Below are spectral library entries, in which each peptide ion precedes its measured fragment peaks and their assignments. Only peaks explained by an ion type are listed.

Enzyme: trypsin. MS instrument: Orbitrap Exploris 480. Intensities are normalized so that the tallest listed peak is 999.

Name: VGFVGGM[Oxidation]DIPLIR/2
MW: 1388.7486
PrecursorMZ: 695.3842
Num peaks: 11
120.080 999 imm. F
129.102 355 a2
157.097 96 b2
175.118 324 y1
214.118 71 int VGG
288.204 101 y2
304.165 224 b3
498.339 193 y4
611.419 88 y5
987.526 389 y9
1022.592 72 y10-64
Match confidence: high, 99%

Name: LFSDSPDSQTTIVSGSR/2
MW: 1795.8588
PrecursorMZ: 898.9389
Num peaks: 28
120.080 266 imm. F
175.118 87 y1
203.066 88 int SD
233.163 446 a2
261.159 229 b2
272.085 68 int SDS-18
290.096 106 int SDS
300.118 60 int DSP
319.170 55 y3
406.200 308 y4
505.272 247 y5
532.239 46 b5-18
550.246 55 b5
618.353 140 y6
624.319 143 y12^2+
658.824 65 y13-18^2+
667.837 57 y13^2+
719.398 158 y7
820.446 266 y8
948.514 121 y9
1035.538 253 y10
1150.567 152 y11
1247.616 999 y12
1316.656 53 y13-18
1334.640 235 y13
1449.675 145 y14
1536.700 193 y15
1537.702 203 y15 M+1
Match confidence: high, 99%

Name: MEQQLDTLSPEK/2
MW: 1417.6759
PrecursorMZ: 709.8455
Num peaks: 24
129.102 703 y1-18
130.086 205 y1-17
147.112 462 y1
187.144 162 int TL-28
197.127 162 int TL-18
199.106 146 int PE-28
215.140 175 int TL
227.103 242 int PE
233.095 503 a2
240.098 287 int EQ-18
257.122 189 int QQ
258.108 211 int EQ
261.090 494 b2
276.156 147 y2
373.206 999 y3
389.148 184 b3
460.236 671 y4
570.797 304 y10-18^2+
674.374 249 y6
789.394 923 y7
902.485 623 y8
1013.502 246 y9-17
1030.528 411 y9
1141.574 173 y10-17
Match confidence: high, 99%

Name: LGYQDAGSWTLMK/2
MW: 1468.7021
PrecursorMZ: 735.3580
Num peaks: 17
129.102 279 y1-18
130.086 56 y1-17
136.075 999 imm. Y
143.118 113 a2
147.113 188 y1
159.092 130 imm. W
171.112 148 b2
244.092 78 int DAG
278.153 81 y2
334.177 75 b3
492.282 41 y4
747.372 41 y6-18
822.408 112 y7
893.466 88 y8
1008.491 255 y9
1119.528 80 y10-17
1136.548 64 y10
Match confidence: high, 99%

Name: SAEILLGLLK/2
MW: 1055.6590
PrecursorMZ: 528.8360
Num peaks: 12
129.102 524 y1-18
130.085 184 y1-17
131.081 999 a2
147.112 432 y1
159.076 953 b2
260.194 242 y2
288.118 423 b3
397.281 192 int ILLG
430.298 483 y4
656.469 555 y6
769.555 256 y7
898.588 210 y8
Match confidence: high, 99%